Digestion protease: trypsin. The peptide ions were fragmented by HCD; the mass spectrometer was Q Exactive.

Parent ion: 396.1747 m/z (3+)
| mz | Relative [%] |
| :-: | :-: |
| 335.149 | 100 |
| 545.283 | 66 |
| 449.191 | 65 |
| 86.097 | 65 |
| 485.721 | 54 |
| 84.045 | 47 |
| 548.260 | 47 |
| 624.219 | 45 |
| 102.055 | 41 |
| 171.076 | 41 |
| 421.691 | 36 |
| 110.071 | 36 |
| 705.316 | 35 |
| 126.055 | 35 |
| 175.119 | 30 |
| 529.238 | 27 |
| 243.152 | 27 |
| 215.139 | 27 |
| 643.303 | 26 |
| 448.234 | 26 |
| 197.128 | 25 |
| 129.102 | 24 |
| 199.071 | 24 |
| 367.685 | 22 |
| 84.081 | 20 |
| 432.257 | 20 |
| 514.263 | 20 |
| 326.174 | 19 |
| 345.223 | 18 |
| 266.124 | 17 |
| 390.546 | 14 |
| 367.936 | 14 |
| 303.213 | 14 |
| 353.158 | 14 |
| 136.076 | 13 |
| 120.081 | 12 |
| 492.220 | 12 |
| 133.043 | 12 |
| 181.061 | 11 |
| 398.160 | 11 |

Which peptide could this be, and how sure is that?
ESGAHC(cam)PLC(cam)R
Probability correct: 99%
Other possibilities: -

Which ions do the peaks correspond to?
y1 (175.119), y2 (335.149), y3 (448.234), y4 (545.283), y5 (705.316), y5(2+) (353.158), y6(2+) (421.691), y8(2+) (485.721), y9(2+) (529.238), b2-H2O (199.071), b6-H2O (624.219), a1 (102.055), int. GAH (266.124), imm E-H2O (84.045), imm L/I (86.097), imm H (110.071), imm C(cam) (133.043)

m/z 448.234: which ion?
The peak at m/z 448.234 belongs to y3, i.e. the last 3 residues (LCR), charge 1+.

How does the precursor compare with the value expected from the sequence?
Computed m/z 396.1746, giving +0.3 ppm error.

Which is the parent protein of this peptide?
E3 ubiquitin-protein ligase RNF138 (RNF138, Q8WVD3), residues 49 to 58.